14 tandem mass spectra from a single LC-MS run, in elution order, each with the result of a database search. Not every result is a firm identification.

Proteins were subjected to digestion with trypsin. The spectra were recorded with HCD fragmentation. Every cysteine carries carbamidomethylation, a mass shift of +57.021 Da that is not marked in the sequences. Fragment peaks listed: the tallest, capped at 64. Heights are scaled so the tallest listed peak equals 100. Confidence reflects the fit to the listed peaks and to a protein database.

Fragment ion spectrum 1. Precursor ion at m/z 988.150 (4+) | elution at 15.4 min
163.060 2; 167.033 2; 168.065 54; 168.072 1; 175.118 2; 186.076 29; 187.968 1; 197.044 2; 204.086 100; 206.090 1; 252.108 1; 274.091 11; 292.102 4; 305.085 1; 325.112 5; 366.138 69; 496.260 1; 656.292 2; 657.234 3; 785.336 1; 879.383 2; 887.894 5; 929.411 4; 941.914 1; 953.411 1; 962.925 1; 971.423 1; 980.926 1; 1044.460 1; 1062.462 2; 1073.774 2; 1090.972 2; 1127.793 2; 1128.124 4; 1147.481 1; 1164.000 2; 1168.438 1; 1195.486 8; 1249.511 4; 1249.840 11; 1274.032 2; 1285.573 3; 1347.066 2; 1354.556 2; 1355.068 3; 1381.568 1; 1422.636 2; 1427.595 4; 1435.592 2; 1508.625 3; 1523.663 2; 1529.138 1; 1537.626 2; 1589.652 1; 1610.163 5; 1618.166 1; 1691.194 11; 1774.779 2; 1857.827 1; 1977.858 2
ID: NHTHGACLVECPSHR with an N-glycan of about 2175 Da, composition not settled [0.90]
Assigned peaks:
168.065 HexNAc-2H2O
175.118 y1
186.076 HexNAc-H2O
204.086 HexNAc
252.108 b2
366.138 HexHexNAc
496.260 y4
656.292 y5
785.336 y6
887.894 Y0++
1062.462 Y1+Fuc++
1090.972 Y2++
1164.000 Y2+Fuc++
1285.573 y11
1422.636 y12
1523.663 y13
1774.779 Y0
1977.858 Y1

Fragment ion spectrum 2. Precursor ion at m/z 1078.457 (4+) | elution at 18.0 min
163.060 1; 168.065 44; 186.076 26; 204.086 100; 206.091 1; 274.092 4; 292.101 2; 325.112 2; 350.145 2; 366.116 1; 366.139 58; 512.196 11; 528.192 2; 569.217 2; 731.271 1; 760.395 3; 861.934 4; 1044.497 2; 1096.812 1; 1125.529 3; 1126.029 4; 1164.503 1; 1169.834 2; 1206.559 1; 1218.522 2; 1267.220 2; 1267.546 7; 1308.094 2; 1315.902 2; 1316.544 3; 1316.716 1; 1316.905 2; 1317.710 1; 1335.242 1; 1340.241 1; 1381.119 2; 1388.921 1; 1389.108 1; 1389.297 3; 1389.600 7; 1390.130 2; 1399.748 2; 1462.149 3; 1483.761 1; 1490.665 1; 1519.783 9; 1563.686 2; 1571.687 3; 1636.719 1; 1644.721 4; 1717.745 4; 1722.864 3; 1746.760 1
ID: unidentified

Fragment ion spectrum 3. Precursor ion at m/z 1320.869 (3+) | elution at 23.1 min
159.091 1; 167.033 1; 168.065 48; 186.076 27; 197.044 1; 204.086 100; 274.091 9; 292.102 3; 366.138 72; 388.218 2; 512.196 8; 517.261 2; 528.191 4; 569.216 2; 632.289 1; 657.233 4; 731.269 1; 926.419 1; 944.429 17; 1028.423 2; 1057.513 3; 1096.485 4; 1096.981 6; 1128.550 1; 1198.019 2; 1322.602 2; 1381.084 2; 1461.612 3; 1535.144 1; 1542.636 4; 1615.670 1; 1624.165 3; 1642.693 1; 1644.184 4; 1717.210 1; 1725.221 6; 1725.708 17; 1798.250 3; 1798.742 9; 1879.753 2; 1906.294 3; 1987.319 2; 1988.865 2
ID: WNNTGCQALPSQDEGPSK carrying about 1972 Da of N-glycan of unsettled composition [0.90]
Assigned peaks:
159.091 immonium W
168.065 HexNAc-2H2O
186.076 HexNAc-H2O
204.086 HexNAc
366.138 HexHexNAc
388.218 y4
512.196 HexHexNAcFuc
517.261 y5
528.191 Hex2HexNAc
632.289 y6
926.419 y9-H2O
944.429 y9
1028.423 b9-NH3
1057.513 y10
1096.485 Y1++
1096.981 Y1++ isotope
1128.550 y11
1198.019 Y2++
1988.865 Y0

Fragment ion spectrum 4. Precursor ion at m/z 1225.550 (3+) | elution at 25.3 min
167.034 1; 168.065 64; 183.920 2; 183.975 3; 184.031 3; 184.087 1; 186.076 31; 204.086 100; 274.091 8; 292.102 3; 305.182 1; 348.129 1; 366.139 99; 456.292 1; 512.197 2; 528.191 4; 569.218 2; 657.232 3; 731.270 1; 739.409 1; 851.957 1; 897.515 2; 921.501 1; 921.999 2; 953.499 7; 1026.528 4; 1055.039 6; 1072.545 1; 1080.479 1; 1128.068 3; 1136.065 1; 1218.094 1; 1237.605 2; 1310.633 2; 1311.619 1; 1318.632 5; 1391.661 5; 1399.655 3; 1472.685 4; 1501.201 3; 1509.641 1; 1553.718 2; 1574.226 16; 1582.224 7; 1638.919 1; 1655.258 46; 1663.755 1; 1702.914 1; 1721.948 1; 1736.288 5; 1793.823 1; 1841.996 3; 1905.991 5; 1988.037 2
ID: VTVRPGESVM(ox)VNISAK plus an N-glycan near 1972 Da; its composition is open [0.90]
Assigned peaks:
168.065 HexNAc-2H2O
186.076 HexNAc-H2O
204.086 HexNAc
305.182 y3
366.139 HexHexNAc
456.292 b4
512.197 HexHexNAcFuc
528.191 Hex2HexNAc
739.409 b7
851.957 Y0++
953.499 Y1++
1026.528 Y1+Fuc++
1055.039 Y2++
1072.545 b10
1128.068 Y2+Fuc++
1136.065 Y3++
1702.914 Y0
1905.991 Y1

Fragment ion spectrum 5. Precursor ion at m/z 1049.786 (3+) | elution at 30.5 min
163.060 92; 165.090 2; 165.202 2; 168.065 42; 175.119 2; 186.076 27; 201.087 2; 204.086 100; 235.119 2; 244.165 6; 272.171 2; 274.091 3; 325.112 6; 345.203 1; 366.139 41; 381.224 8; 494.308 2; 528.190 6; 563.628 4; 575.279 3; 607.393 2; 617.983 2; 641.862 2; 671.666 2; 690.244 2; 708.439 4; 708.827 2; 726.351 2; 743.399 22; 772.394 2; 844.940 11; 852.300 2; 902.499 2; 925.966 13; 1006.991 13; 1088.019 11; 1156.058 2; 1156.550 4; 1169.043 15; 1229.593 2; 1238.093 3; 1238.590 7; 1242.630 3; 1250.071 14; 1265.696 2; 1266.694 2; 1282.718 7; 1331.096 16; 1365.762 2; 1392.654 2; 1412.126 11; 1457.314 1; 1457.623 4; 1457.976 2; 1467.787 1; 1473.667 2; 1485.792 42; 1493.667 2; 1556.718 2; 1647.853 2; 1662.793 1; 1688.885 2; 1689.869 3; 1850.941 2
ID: AEFNITLIHPK plus an N-glycan near 1865 Da; its composition is open [0.90]
Assigned peaks:
168.065 HexNAc-2H2O
186.076 HexNAc-H2O
201.087 b2
204.086 HexNAc
235.119 internal HP
244.165 y2
366.139 HexHexNAc
381.224 y3
494.308 y4
528.190 Hex2HexNAc
563.628 Y2+++
575.279 b5
607.393 y5
641.862 Y0++
671.666 Y4+++
708.439 y6
743.399 Y1++
772.394 b7-NH3
844.940 Y2++
902.499 b8
925.966 Y3++
1006.991 Y4++
1088.019 Y5++
1282.718 Y0
1485.792 Y1
1688.885 Y2

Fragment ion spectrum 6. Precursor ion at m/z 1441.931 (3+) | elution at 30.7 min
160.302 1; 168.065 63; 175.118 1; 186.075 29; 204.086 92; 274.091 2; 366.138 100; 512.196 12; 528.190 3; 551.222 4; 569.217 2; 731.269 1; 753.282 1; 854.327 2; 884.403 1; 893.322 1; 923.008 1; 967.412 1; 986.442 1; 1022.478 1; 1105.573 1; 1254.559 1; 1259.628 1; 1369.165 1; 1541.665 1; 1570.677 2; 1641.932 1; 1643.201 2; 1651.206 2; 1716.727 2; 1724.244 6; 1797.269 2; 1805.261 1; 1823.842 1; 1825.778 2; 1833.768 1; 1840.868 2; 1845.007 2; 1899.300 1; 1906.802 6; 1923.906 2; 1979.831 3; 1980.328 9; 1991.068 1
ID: YLPVNSSLLTSDCSER with an N-glycan of about 2483 Da, composition not settled [0.90]
Assigned peaks:
168.065 HexNAc-2H2O
175.118 y1
186.075 HexNAc-H2O
204.086 HexNAc
366.138 HexHexNAc
512.196 HexHexNAcFuc
528.190 Hex2HexNAc
551.222 y4
753.282 y6
854.327 y7
967.412 y8
1022.478 Y1++
1254.559 y11
1840.868 Y0

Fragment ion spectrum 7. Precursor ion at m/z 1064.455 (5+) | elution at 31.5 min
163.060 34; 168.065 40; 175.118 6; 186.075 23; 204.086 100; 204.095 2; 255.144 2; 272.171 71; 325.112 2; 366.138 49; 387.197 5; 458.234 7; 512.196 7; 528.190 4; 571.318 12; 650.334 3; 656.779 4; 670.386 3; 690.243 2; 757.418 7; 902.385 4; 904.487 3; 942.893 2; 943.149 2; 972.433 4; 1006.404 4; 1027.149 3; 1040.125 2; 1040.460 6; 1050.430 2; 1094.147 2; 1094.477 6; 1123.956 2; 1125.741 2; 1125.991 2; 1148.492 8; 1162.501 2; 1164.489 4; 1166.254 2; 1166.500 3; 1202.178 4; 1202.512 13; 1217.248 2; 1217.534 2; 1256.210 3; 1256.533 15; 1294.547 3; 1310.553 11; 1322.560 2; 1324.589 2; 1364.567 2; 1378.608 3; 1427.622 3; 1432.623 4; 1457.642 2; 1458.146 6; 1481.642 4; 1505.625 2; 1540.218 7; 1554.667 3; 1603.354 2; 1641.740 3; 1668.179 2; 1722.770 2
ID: unknown

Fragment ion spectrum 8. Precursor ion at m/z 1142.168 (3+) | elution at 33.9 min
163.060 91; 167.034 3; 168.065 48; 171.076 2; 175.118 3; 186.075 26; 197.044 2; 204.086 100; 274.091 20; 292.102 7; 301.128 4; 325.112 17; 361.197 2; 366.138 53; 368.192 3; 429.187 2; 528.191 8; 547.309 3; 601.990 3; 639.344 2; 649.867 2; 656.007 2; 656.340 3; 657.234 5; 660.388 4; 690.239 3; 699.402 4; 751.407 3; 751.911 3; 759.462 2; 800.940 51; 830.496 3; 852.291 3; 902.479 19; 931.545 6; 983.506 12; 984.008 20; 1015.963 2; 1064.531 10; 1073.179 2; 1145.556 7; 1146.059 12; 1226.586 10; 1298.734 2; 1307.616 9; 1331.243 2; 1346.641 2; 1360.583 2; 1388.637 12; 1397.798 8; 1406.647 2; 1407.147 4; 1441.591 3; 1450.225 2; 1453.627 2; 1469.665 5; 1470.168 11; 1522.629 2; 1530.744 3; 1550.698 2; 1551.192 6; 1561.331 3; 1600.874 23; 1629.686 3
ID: VPGNVTAVLGETLK carrying about 2027 Da of N-glycan of unsettled composition [0.90]
Assigned peaks:
168.065 HexNAc-2H2O
186.075 HexNAc-H2O
204.086 HexNAc
366.138 HexHexNAc
368.192 b4
528.191 Hex2HexNAc
547.309 y5
601.990 Y2+++
639.344 b7
649.867 y13++
656.007 Y3+++
656.340 Y3+++ isotope
660.388 y6
699.402 Y0++
759.462 y7
800.940 Y1++
830.496 y8
902.479 Y2++
931.545 y9
983.506 Y3++
984.008 Y3++ isotope
1064.531 Y4++
1145.556 Y5++
1146.059 Y5++ isotope
1298.734 y13
1397.798 Y0
1600.874 Y1

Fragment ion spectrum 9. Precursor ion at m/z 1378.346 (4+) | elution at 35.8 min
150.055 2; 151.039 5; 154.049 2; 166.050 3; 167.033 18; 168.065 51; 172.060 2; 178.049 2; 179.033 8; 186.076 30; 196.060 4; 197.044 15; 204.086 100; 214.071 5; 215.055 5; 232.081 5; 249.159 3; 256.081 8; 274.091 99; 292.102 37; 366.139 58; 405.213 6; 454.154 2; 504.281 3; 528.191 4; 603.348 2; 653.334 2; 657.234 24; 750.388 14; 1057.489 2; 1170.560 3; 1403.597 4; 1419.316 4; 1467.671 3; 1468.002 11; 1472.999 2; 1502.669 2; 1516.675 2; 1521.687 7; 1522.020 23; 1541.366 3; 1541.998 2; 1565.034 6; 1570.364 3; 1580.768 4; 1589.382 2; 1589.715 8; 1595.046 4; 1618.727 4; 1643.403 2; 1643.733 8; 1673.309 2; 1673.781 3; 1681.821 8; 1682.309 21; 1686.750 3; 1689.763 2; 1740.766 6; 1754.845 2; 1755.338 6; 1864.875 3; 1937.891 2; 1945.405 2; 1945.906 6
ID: YIQVVYLHNNN(HexNAc4Hex5Fuc1NeuAc2)ISVVGSSDFCPPGHNTK [0.90]
Calculated monoisotopic mass: 5509.3547 Da
Cleavages seen: 8 of 27
Order not shown by the fragments: Y1-Q3, Y6-V14, G16-D19, F20-C21, P23-K28
Assigned peaks:
168.065 HexNAc-2H2O
186.076 HexNAc-H2O
204.086 HexNAc
249.159 a2
274.091 NeuAc-H2O
292.102 NeuAc
366.139 HexHexNAc
405.213 b3
504.281 b4
528.191 Hex2HexNAc
603.348 b5
653.334 y6
657.234 HexHexNAcNeuAc
750.388 y7
1057.489 y9
1403.597 y13
1502.669 y14
1681.821 Y1++
1682.309 Y1++ isotope
1754.845 Y1+Fuc++
1755.338 Y1+Fuc++ isotope
1945.405 Y4++
1945.906 Y4++ isotope

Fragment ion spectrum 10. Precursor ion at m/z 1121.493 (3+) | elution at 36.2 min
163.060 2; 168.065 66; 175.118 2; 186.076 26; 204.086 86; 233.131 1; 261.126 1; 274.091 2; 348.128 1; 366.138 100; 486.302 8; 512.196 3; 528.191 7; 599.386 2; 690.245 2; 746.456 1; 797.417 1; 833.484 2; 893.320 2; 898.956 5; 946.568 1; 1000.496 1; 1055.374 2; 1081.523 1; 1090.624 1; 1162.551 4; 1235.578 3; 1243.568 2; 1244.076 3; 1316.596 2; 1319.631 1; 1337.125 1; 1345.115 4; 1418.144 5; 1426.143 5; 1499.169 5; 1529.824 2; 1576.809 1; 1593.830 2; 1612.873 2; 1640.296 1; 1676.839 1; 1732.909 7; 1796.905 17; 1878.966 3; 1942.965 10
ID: M(ox)IEN(HexNAc4Hex5Fuc1)GSLSFLPTLR [0.90]
Calculated monoisotopic mass: 3361.4627 Da
Cleavages seen: 8 of 13
Order not shown by the fragments: M1-I2, E3-N4, G5-S6, P11-L13
Assigned peaks:
168.065 HexNAc-2H2O
175.118 y1
186.076 HexNAc-H2O
204.086 HexNAc
233.131 a2
261.126 b2
366.138 HexHexNAc
486.302 y4
512.196 HexHexNAcFuc
528.191 Hex2HexNAc
599.386 y5
746.456 y6
797.417 Y0++
833.484 y7
898.956 Y1++
946.568 y8
1000.496 Y2++
1081.523 Y3++
1090.624 y10
1162.551 Y4++
1243.568 Y5++
1244.076 Y5++ isotope
1593.830 Y0
1796.905 Y1
1942.965 Y1+Fuc

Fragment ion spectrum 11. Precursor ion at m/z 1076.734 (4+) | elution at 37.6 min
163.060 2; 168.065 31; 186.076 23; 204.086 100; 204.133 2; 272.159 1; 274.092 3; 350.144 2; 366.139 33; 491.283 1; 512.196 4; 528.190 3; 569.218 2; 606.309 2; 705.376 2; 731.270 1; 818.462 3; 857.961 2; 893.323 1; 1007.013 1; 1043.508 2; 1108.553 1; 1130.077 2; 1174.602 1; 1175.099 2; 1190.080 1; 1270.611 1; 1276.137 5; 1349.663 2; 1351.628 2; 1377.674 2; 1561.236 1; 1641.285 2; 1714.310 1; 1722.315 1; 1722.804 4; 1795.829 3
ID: GLTLQNSQWMNGTVIVDSTVGK carrying about 1956 Da of N-glycan of unsettled composition [0.90]
Assigned peaks:
168.065 HexNAc-2H2O
186.076 HexNAc-H2O
204.086 HexNAc
204.133 y2
272.159 b3
366.139 HexHexNAc
491.283 y5
512.196 HexHexNAcFuc
528.190 Hex2HexNAc
606.309 y6
705.376 y7
818.462 y8
1174.602 Y0++
1175.099 Y0++ isotope
1276.137 Y1++
1377.674 Y2++

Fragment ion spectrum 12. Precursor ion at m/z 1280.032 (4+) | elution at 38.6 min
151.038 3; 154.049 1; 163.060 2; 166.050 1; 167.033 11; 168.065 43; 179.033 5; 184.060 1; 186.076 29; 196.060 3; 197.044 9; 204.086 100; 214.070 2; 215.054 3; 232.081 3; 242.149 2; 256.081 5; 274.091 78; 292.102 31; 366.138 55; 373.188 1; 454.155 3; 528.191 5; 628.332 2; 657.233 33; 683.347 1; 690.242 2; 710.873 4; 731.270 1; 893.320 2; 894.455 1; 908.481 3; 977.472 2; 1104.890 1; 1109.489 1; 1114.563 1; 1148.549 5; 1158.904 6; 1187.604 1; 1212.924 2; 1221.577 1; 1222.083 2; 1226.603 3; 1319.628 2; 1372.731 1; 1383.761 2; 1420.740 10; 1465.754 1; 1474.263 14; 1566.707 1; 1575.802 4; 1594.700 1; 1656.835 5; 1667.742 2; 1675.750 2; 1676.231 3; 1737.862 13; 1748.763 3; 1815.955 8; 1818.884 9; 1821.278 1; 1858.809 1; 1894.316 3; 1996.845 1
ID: IQMLSFAGEPLPQNSSM(ox)AR with an N-glycan of about 3024 Da, composition not settled [0.90]
Assigned peaks:
168.065 HexNAc-2H2O
186.076 HexNAc-H2O
204.086 HexNAc
242.149 b2
274.091 NeuAc-H2O
292.102 NeuAc
366.138 HexHexNAc
373.188 b3
528.191 Hex2HexNAc
657.233 HexHexNAcNeuAc
977.472 b9
1148.549 Y1++
1187.604 b11
1221.577 Y1+Fuc++
1222.083 Y1+Fuc++ isotope
1656.835 y16-CH4SO

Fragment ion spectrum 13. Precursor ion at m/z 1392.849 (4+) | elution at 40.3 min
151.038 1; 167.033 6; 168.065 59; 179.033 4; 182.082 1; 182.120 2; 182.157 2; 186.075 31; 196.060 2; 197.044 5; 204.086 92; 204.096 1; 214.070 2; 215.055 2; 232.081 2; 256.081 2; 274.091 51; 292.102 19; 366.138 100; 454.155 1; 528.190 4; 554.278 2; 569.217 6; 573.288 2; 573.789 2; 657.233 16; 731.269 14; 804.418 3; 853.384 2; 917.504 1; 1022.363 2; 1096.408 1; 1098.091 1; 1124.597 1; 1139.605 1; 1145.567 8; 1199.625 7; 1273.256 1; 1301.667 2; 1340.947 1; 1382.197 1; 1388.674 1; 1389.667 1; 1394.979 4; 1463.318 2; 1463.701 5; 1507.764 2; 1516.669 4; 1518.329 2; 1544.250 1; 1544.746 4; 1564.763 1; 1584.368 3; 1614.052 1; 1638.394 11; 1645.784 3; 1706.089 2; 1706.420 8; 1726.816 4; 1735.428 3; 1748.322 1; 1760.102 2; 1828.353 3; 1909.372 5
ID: no reliable match

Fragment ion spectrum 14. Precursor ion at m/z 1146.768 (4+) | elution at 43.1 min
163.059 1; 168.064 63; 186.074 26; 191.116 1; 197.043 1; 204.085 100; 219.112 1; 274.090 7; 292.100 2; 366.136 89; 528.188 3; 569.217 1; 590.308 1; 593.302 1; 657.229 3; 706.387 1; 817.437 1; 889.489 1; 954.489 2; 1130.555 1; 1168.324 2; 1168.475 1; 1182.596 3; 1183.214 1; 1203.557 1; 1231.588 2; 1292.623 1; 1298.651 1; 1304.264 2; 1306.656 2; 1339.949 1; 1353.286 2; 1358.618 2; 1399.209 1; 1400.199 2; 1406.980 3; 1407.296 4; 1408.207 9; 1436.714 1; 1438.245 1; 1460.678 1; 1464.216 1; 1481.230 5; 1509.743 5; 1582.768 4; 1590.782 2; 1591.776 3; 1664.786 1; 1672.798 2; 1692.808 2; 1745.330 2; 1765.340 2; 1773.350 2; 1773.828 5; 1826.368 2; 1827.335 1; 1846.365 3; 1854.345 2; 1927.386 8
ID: AFENVTDLQWLILDHNLLENSK with an N-glycan of about 1972 Da, composition not settled [0.90]
Assigned peaks:
168.064 HexNAc-2H2O
186.074 HexNAc-H2O
191.116 a2
204.085 HexNAc
219.112 b2
366.136 HexHexNAc
528.188 Hex2HexNAc
590.308 y5
817.437 y7
954.489 y8
1182.596 y10
1306.656 Y0++
1408.207 Y1++
1481.230 Y1+Fuc++
1509.743 Y2++
1582.768 Y2+Fuc++